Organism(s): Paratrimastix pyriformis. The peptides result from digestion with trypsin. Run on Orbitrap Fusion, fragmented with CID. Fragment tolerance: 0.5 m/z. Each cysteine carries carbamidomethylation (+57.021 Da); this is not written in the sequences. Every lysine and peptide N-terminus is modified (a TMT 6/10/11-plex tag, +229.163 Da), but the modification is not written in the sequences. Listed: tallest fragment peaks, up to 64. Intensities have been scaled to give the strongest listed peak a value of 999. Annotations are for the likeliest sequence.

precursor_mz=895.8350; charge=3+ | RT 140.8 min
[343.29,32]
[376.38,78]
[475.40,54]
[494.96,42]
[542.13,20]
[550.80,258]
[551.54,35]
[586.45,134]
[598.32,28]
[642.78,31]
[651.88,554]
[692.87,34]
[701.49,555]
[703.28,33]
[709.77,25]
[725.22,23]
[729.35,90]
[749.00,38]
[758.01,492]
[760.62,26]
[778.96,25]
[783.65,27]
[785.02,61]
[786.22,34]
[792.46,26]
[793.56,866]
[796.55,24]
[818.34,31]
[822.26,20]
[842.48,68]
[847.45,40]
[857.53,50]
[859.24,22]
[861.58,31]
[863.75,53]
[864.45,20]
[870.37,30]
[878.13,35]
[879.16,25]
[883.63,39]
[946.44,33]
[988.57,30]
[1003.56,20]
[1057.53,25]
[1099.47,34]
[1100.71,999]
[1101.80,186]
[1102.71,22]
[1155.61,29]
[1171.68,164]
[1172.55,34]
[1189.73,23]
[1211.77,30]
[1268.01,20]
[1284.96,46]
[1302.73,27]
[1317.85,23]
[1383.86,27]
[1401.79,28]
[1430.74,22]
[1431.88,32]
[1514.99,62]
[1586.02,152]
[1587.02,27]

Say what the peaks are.
376.38 y1 +K; 475.40 y2 +V; 1003.56 y7; 1100.71 y8 +P; 550.80 y8++; 1171.68 y9 +A; 586.45 y9++; 1284.96 y10 +L; 729.35 b5; 857.53 b6 +Q; 988.57 b7 +M; 1189.73 b9 +SN; 1302.73 b10 +I; 651.88 b10++; 1401.79 b11 +V; 701.49 b11++; 1514.99 b12 +L; 758.01 b12++; 1586.02 b13 +A; 793.56 b13++; 1101.80 y8 iso1; 1172.55 y9 iso1; 1587.02 b13 iso1

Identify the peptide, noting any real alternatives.
VDATLQMSNIVLAPGDQEVVK
Reliability: confident
Other contenders: nothing close

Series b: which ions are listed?
b5, b6, b7, b9, b10, b11, b12 and b13.

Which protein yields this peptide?
Dynein-1-alpha heavy chain (PAPYR_6141, A0ABQ8UIC2), residues 974 to 994.